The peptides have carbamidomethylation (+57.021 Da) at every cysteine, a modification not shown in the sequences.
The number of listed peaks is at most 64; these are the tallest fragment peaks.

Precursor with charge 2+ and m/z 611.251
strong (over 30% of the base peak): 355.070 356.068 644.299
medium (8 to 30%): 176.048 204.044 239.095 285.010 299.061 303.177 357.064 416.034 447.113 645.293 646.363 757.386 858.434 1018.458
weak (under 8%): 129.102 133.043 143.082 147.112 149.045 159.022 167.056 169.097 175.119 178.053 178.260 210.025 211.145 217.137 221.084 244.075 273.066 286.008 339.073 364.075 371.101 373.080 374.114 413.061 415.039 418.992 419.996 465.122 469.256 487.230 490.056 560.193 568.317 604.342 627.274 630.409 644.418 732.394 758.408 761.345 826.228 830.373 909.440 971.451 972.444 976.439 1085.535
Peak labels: 133.04 = imm. C(cam), 175.12 = y1, 176.05 = a1, 204.04 = b1, 303.18 = y2, 364.08 = b2, 447.11 = b3-H2O, 465.12 = b3, 560.19 = b4-H2O, 627.27 = y5-NH3, 644.30 = y5, 757.39 = y6, 858.43 = y7, 1018.46 = y8
Plausible peptides:
* [Carbamyl]-CCTLPEDQR - highly likely
Share of listed intensity explained: 30%
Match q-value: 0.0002
Protein: Albumin (Alb, P07724)
Location: 461-469
Species: Mus musculus
Stretches of unproven order: P5-D7

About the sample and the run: Source species: Mus musculus. 80S monosomes isolated; proteins extracted in urea buffer, trypsin digested, desalted on tC18 Sep-Pak; nanoLC (Easy-nLC 1200, PepMap C18 trap and 25 cm analytical column) coupled to Orbitrap Fusion Lumos. Sample conditions: material: kidney; time: adult; extract: 80S ribosome (monosome) proteins. Proteins were subjected to digestion with trypsin. Setup: Orbitrap Fusion Lumos, HCD.